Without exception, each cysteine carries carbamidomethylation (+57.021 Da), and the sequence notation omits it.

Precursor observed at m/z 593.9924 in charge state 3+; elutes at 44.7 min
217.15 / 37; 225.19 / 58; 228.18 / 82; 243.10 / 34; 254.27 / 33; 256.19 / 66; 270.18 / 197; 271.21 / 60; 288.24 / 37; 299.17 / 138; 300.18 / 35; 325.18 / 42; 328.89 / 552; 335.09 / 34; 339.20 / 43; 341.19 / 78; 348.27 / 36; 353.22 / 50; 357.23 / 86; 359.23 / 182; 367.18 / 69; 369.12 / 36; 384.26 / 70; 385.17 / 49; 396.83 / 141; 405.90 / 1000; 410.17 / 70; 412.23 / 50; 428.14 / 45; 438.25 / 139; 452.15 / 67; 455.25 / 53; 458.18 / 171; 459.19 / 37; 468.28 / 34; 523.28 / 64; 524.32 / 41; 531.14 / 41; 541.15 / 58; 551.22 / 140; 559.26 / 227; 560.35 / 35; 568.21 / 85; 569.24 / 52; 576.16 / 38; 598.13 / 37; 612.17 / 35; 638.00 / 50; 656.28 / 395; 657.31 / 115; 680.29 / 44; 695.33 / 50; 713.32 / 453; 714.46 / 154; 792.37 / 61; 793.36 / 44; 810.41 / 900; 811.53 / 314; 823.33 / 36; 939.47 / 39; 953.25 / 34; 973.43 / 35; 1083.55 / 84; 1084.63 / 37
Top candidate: GVLANIEGSEPGPTVALR
Estimated confidence: very strong
Molecular formula: C77H130N22O26; Error: +1.5 ppm; Matched intensity: 75%; Bonds covered: 12 of 17; Taxon: Bacillus subtilis; Precursor neutral mass: 1778.955 Da; Order not fixed by the main ion series: G1-L3, A4-N5, G8-S9, L17-R18
Peak annotations: y8++ (405.90), y8 (810.41), y6++ (328.89), y7 (713.32), y6 (656.28), y8 13C (811.53), y5 (559.26), b3 (270.18), y3 (359.23), y4 (458.18), y7 13C (714.46), b6-NH3 (551.22), b5-NH3 (438.25), y6 13C (657.31), y7++ (357.23), b6 (568.21), y11 (1083.55), b5++ (228.18), y8-H2O (792.37), b5 (455.25), y7-H2O (695.33), b7-NH3 (680.29), y9 (939.47), y2 (288.24), y11 13C (1084.63), y4 13C (459.19), b9-H2O (823.33), y5 13C (560.35)

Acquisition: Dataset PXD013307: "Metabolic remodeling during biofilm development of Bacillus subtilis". Taxonomy: Bacillus subtilis subsp. subtilis NCIB 3610 = ATCC 6051 = DSM 10. Proteolysis was carried out with trypsin. Precursor fragmentation: HCD. Fragment tolerance: 0.5 m/z.